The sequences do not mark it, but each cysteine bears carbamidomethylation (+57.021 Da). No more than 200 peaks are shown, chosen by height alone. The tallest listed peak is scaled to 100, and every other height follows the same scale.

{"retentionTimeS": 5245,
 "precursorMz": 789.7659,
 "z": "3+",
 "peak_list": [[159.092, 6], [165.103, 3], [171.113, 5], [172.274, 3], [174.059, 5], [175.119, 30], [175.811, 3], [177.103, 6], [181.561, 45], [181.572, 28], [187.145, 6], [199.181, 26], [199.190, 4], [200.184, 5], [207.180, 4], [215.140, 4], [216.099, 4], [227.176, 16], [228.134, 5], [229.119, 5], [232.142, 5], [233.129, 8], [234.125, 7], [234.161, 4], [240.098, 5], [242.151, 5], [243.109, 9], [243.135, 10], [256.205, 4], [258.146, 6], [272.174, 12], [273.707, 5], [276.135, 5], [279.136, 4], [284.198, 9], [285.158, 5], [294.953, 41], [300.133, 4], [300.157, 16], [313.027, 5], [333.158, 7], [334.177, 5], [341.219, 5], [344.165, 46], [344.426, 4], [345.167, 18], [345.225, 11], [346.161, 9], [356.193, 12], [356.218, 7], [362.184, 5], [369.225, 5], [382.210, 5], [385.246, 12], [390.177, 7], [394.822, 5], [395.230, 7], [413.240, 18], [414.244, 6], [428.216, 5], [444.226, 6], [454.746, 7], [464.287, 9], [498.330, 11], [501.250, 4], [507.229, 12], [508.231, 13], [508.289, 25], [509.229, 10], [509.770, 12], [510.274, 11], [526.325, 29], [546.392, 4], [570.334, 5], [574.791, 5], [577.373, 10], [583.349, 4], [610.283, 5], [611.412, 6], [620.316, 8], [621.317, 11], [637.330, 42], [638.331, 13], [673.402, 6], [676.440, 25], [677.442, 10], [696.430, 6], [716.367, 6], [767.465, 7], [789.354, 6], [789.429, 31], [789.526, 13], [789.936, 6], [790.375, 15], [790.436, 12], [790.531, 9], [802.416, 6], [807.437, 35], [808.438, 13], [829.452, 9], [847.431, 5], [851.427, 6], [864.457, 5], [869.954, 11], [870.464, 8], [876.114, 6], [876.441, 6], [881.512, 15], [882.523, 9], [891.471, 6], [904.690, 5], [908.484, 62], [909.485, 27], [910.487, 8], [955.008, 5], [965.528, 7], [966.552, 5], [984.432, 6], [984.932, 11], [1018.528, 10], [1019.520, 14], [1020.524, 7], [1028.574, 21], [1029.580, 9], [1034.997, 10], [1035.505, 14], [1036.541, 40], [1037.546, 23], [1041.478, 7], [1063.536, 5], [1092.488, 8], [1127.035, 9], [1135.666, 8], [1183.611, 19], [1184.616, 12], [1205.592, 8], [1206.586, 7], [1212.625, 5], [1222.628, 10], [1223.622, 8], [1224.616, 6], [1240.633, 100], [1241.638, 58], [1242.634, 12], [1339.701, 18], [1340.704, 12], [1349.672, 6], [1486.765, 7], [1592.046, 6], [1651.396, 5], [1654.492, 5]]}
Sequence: ILEGIIGANFVGFQTK(ac)EYK(ac)R [high]
Elemental formula: C110H171N27O31; Monoisotopic mass: 2366.2634 Da; Error: +5.2 ppm; Explained intensity: 54%; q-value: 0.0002; Source protein: Trehalose synthase complex regulatory subunit TPS3 (TPS3, P38426); Organism: Saccharomyces cerevisiae; Neutral mass: 2366.276 Da
Fragment ions:
171.113 internal-GI
175.119 y1
199.181 a2
200.184 a2 iso1
215.140 internal-LE-28
227.176 b2
242.151 internal-IGA
243.109 internal-GAN
243.135 internal-LE
276.135 internal-FQ
284.198 internal-GII
300.157 internal-K(ac)E
333.158 internal-ANF
334.177 internal-YK(ac)
341.219 internal-GIIG
345.225 y2
356.193 internal-IGAN
356.218 b3
385.246 a4
390.177 internal-GANF
395.230 b4-18
413.240 b4
414.244 b4 iso1
454.746 y6^2
498.330 a5
508.289 y3
509.770 y7-18^2
510.274 y7-18^2 iso1
526.325 b5
637.330 y4
638.331 y4 iso1
696.430 b7
767.465 b8
807.437 y5
808.438 y5 iso1
881.512 b9
882.523 b9 iso1
908.484 y6
909.485 y6 iso1
910.487 y6 iso2
1018.528 y7-18
1019.520 y7-17
1020.524 y7-17 iso1
1028.574 b10
1029.580 b10 iso1
1036.541 y7
1037.546 y7 iso1
1183.611 y8
1184.616 y8 iso1
1222.628 y9-18
1223.622 y9-18 iso1
1224.616 y9-18 iso2
1240.633 y9
1241.638 y9 iso1
1242.634 y9 iso2
1339.701 y10
1340.704 y10 iso1
1486.765 y11

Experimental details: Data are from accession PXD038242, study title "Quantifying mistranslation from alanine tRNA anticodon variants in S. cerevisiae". The sample comes from Saccharomyces cerevisiae. Bead-beating lysis, reduction/alkylation, LysC digestion (or Sulfo-NHS acetylation plus trypsin for Lys variants), C18 stage-tip desalting; C18 nanoLC 95-min gradient, Orbitrap Eclipse data-dependent HCD MS/MS. Sample details: material: cells; medium: medium lacking leucine and uracil. The digesting enzyme was trypsin. The measurements used Orbitrap Eclipse as the mass spectrometer and HCD for fragmentation.